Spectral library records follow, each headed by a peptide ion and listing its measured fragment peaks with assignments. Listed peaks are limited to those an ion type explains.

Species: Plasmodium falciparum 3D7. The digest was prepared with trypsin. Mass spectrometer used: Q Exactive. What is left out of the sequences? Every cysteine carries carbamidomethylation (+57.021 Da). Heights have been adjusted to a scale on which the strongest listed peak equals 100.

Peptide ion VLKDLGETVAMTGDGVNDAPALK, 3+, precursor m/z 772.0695
129.102 33 y1-H2O
130.086 7 y1-NH3
147.113 5 y1
159.077 4 internal TG
169.097 13 internal AP
173.129 6 internal TV-CO
185.165 11 a2
187.071 4 internal GE
201.123 9 internal TV
213.160 4 b2
230.077 5 internal ND
233.094 6 internal MT
242.186 4 y2-H2O
244.129 6 internal KD
260.198 17 y2
282.182 6 internal PAL
331.125 3 internal TGDG
353.218 5 internal APAL
357.214 4 internal LKD
419.740 7 b8-H2O^2
428.287 100 y4
469.272 9 b9-H2O^2
499.322 36 y5
614.349 15 y6
728.390 42 y7
744.382 6 b15^2
827.471 8 y8
838.481 6 b8-H2O
856.482 16 b8
884.485 26 y9
999.509 8 y10
1026.574 21 b10
1056.541 37 y11
1157.585 21 y12
Match confidence: almost certain, 99%